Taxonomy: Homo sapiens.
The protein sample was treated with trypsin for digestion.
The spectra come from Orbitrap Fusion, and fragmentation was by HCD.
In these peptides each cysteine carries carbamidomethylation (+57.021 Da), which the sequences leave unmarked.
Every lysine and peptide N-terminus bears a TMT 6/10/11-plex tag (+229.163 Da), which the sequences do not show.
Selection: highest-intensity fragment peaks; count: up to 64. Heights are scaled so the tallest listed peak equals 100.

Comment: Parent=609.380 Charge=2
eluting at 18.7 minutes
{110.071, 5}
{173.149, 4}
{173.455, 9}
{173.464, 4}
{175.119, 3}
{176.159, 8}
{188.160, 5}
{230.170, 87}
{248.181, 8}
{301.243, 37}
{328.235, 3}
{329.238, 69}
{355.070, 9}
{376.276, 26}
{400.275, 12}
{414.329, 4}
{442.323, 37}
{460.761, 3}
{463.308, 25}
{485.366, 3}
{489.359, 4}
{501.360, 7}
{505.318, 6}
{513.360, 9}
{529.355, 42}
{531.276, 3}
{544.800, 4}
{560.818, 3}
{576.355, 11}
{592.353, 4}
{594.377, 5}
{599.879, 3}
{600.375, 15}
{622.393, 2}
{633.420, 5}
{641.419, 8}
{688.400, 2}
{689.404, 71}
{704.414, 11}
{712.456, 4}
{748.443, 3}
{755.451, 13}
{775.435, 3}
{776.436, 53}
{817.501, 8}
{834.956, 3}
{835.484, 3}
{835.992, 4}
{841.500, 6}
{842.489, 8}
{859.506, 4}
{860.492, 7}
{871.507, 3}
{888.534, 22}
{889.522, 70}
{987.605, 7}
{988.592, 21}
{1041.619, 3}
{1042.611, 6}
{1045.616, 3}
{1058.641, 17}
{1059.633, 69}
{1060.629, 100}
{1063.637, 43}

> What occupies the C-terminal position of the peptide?
Lysine (K)

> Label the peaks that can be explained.
376.276 = y1+ +K, 463.308 = y2+ +S, 592.353 = y3+ +E, 689.404 = y4+ +P, 776.436 = y5+ +S, 889.522 = y6+ +L, 329.238 = b1+ +V, 442.323 = b2+ +L, 529.355 = b3+ +S, 755.451 = b5+ +PE, 842.489 = b6+ +S, 871.507 = y6-H2O+, 301.243 = a1+, 414.329 = a2+, 501.360 = a3+, 600.375 = parent-H2O++, 230.170 = tag ion

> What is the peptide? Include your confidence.
1) VLSPESK (99%)
Probably co-isolated: VALQAEK (2+), giving 400.275 = b2+, 505.318 = y2+, 513.360 = b3+, 576.355 = y3+, 641.419 = b4+, 704.414 = y4+, 712.456 = b5+, 817.501 = y5+, 841.500 = b6+, 888.534 = y6+